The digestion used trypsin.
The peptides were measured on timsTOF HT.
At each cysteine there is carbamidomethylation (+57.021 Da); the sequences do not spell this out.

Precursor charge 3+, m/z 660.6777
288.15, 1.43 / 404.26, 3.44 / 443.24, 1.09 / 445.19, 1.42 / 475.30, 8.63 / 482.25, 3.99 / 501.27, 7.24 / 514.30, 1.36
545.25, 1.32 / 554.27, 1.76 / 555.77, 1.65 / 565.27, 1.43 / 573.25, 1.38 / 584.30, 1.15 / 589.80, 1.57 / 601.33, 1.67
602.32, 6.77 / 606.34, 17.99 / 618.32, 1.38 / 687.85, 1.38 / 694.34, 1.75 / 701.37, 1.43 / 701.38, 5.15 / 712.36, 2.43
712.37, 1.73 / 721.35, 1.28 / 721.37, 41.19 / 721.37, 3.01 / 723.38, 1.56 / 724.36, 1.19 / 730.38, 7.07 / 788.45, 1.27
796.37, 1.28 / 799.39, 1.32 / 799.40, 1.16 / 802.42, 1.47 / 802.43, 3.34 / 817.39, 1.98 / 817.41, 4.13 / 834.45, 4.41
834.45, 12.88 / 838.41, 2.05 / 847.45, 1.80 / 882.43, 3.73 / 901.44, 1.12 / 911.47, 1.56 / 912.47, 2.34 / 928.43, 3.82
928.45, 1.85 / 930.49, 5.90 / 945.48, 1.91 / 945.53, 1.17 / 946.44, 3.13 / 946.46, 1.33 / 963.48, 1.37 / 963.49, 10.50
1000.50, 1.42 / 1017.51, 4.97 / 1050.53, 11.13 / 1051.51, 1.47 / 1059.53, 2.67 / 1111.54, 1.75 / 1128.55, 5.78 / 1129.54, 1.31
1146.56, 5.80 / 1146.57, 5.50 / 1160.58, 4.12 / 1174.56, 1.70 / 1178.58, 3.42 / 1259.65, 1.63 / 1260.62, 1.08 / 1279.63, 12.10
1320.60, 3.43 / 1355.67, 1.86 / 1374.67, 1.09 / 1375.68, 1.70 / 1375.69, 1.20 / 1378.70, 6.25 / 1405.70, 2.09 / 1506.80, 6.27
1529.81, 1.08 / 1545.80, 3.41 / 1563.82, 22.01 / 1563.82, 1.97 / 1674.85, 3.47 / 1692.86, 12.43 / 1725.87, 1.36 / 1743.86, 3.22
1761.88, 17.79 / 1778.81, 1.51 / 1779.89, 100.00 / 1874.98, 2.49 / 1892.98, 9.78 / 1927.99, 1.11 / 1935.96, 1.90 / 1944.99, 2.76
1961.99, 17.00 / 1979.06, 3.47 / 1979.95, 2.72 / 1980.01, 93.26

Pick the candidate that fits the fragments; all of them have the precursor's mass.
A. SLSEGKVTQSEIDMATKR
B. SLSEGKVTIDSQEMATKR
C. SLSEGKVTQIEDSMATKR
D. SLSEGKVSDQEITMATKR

Answer: A

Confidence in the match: 0.99
Peak annotations: 404.26 (y3); 475.30 (y4); 606.34 (y5); 721.37 (y6); 834.45 (y7); 963.49 (y8); 482.25 (y8²⁺); 1050.53 (y9); 1178.58 (y10); 589.80 (y10²⁺); 1279.63 (y11); 1378.70 (y12); 1506.80 (y13); 1563.82 (y14); 1692.86 (y15); 1779.89 (y16); 1892.98 (y17); 288.15 (b3); 602.32 (b6); 701.38 (b7); 802.43 (b8); 930.49 (b9); 1017.51 (b10); 1146.56 (b11); 1259.65 (b12); 1374.67 (b13); 687.85 (b13²⁺); 945.48 (y8-H2O); 946.46 (y8-NH3); 1160.58 (y10-H2O); 1545.80 (y14-H2O); 1674.85 (y15-H2O); 838.41 (y15-NH3²⁺); 1761.88 (y16-H2O); 1874.98 (y17-H2O); 584.30 (b6-H2O); 912.47 (b9-H2O); 1000.50 (b10-NH3); 1128.55 (b11-H2O); 1129.54 (b11-NH3); 565.27 (b11-NH3²⁺); 1980.01 (precursor); 445.19 (internal SEID); 1375.68 (b13 iso1); 1375.69 (b13 iso1)